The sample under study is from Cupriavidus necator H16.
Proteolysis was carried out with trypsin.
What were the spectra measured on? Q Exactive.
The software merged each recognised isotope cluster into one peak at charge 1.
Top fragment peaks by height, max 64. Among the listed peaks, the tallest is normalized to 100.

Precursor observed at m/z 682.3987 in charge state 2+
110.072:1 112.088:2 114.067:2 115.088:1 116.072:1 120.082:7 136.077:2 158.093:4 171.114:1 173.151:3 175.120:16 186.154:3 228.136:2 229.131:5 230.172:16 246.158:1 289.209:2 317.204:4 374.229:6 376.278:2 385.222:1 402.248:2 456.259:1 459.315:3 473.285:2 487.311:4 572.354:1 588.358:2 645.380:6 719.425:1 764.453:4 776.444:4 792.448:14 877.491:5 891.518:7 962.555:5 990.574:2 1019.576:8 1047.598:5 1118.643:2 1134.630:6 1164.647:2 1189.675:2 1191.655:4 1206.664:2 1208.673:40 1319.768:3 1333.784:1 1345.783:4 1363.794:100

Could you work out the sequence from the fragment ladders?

Precursor m/z = 682.3987, charge = 2+, neutral mass = 1362.783 Da.

Start at 19.018 (water plus a proton) and follow the y series from the C-terminus:
y1 175.120: +156.102 = R
y2 246.158: +71.038 = A
y(n) 402.248: +156.090 = possibly R, or G + V
y(n) 473.285: +71.037 = A
y(n) 572.354: +99.069 = V
y(n) 719.425: +147.071 = F
y(n) 776.444: +57.019 = G
y(n) 877.491: +101.047 = T
y(n) 990.574: +113.083 = L/I
y(n) 1047.598: +57.024 = G
How far from the last y ion to MH+? 316.19 = S with the terminal +229.16

b fragments, read from the N-terminus, starting with one proton (1.007):
b1 317.204: +316.197 = S with the terminal +229.16
b2 374.229: +57.025 = G
b3 487.311: +113.082 = L/I
b4 588.358: +101.047 = T
b5 645.380: +57.022 = G
b6 792.448: +147.068 = F
b7 891.518: +99.070 = V
b8 962.555: +71.037 = A
b9 1019.576: +57.021 = G
b10 1118.643: +99.067 = V
b11 1189.675: +71.032 = A
Beyond the last b ion, up to the whole peptide (MH+, less water): 156.10 = R

The spectrum matches [+229.1629]-SGLTGFVAGVAR, whose calculated mass is 1362.782 Da. Telling L from I takes more than these masses.

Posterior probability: 99%
Fragment assignments: 1363.794 parent | 175.120 y1 | 230.172 whole tag | 792.448 b6 | 1019.576 b9 | 891.518 b7 | 120.082 Imm-F | 645.380 b5 | 374.229 b2 | 1047.598 y11 | 877.491 y9 | 229.131 y2-NH3 | 962.555 b8 | 487.311 b3 | 317.204 b1 | 776.444 y8 | 764.453 a6 | 158.093 y1-NH3 | 459.315 a3 | 112.088 Imm-R-NH3 | 289.209 a1 | 1118.643 b10 | 228.136 internal VAG | 588.358 b4 | 990.574 y10 | 402.248 y4 | 473.285 y5 | 1189.675 b11 | 246.158 y2 | 572.354 y6 | 385.222 y4-NH3 | 719.425 y7 | 456.259 y5-NH3